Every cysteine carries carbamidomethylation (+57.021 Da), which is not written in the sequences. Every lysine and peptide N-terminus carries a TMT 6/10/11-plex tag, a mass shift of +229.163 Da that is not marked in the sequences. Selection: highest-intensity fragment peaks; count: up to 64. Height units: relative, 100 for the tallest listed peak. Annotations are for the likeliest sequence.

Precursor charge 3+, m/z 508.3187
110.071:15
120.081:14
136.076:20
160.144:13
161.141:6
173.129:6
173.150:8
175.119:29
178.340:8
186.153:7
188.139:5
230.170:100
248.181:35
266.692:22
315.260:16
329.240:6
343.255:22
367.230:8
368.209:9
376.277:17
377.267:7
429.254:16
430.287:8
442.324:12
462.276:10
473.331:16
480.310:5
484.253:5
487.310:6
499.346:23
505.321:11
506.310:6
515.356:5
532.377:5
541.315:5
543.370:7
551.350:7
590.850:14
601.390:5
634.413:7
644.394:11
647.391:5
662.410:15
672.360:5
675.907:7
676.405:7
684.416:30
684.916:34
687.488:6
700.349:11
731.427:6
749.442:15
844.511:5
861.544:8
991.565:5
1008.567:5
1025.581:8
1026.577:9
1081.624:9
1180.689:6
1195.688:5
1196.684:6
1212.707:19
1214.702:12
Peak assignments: 175.119 -> y1, 532.377 -> y2, 266.692 -> y2^2, 861.544 -> y5, 1081.624 -> y7, 541.315 -> y7^2, 1180.689 -> y8, 590.850 -> y8^2, 343.255 -> b1, 442.324 -> b2, 499.346 -> b3, 662.410 -> b4, 749.442 -> b5, 991.565 -> b7, 515.356 -> y2-NH3, 644.394 -> b4-H2O, 731.427 -> b5-H2O, 844.511 -> b6-H2O, 315.260 -> a1, 634.413 -> a4, 136.076 -> immonium Y, 230.170 -> cleaved tag
Best hit: IVGYSIEKR
Probability correct: 0.99
Modifications: only the fixed ones
Elemental formula: C64[13C]8H121N15[15N]2O18
Monoisotopic mass: 1521.9285 Da
Explained intensity: 45%
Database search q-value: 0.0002
Protein match: Titin (TTN, Q8WZ42)
Protein positions: 28813-28821
Precursor neutral mass: 1521.934 Da
Residues whose order the peaks leave open: I6-E7

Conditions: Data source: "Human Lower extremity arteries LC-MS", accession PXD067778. Sample origin: Homo sapiens. Sample conditions: material: lower extremity artery. Digestion enzyme: trypsin. Which instrument and fragmentation? TripleTOF 5600 and HCD.